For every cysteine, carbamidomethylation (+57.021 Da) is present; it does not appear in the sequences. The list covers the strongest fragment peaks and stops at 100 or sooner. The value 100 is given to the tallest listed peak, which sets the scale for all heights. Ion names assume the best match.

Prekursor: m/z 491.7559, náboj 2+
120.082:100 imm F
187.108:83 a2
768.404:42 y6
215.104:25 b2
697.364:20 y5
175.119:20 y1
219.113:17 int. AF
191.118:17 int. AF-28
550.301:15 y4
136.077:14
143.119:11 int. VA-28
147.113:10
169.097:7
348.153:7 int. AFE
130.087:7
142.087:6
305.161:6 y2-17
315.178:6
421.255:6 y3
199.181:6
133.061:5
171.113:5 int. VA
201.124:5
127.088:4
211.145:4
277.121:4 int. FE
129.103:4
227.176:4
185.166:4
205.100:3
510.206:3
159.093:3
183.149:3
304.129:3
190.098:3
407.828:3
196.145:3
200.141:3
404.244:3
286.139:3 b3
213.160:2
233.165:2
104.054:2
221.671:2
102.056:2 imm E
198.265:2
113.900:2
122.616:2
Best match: DVAFEVFR
Estimated confidence: confident
Calculated mass: 981.4920 Da
Bond coverage: 5 of 7
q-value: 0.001
Protein: Threonine synthase N-terminal domain-containing protein (HMPREF9195_01787, A0AA87TFW7)
Position in protein: 56-63
Neutral mass: 981.497 Da
Order not fixed by the main ion series: D1-V2, V6-F7

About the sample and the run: Conditions of this sample: organism: Treponema sp. T19; material: cell pellet. The protein sample was treated with trypsin for digestion. The instrument was Q Exactive.